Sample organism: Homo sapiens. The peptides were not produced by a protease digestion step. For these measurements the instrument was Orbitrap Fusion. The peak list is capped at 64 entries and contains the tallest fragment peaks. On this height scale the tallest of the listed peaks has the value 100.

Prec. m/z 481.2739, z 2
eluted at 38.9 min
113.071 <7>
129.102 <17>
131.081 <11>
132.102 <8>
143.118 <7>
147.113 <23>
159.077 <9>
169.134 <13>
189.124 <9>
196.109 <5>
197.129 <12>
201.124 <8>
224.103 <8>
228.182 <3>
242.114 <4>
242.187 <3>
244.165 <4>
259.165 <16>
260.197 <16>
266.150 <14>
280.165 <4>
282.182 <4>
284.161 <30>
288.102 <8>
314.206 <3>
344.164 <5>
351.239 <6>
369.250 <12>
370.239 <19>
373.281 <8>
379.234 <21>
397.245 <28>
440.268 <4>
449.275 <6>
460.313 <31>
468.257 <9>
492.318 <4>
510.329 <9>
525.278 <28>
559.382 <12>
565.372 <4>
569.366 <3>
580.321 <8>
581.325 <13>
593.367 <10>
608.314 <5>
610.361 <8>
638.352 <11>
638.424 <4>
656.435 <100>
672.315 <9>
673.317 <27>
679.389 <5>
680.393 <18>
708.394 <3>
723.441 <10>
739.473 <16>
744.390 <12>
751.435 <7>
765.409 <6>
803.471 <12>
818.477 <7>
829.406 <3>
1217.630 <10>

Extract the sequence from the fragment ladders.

The 2+ precursor at m/z 481.2739 corresponds to a neutral mass of 960.533 Da.

The y ladder begins at 19.018 (water plus a proton) and is read from the C-terminus:
y1 147.113: +128.095 = K
y2 260.197: +113.084 = L/I
y3 373.281: +113.084 = L/I
y4 460.313: +87.032 = S
y5 559.382: +99.069 = V
y6 656.435: +97.053 = P
y7 803.471: +147.036 = M(+15.99)
From the last y ion to the whole peptide (MH+): 158.07 = possibly A + S, or G + T (order not shown)

Result: [gap 158.07]M(+15.99)PVSLLK, incomplete where a mass is shown. L = Leu or Ile.

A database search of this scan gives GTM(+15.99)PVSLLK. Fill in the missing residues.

158.07 Da is GT, whose residues add up to 158.069.
The peptide's calculated mass is 960.531 Da.

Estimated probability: 99%
Interpreted peaks: y1-H2O at 129.10; a2 at 131.08; y1 at 147.11; b2 at 159.08; b3-CH4SO at 242.11; y2-H2O at 242.19; y2 at 260.20; PVS-H2O internal at 266.15; PVS internal at 284.16; b3-H2O at 288.10; SLL internal at 314.21; M(+15.99)PV internal at 344.16; y3 at 373.28; PVSL internal at 397.25; prec-CH4SO 2+ at 449.28; y4 at 460.31; PVSLL internal at 510.33; y5 at 559.38; b7-CH4SO at 638.35; y6-H2O at 638.42; y6 at 656.44; y7-CH4SO at 739.47; b8-CH4SO at 751.44; y7 at 803.47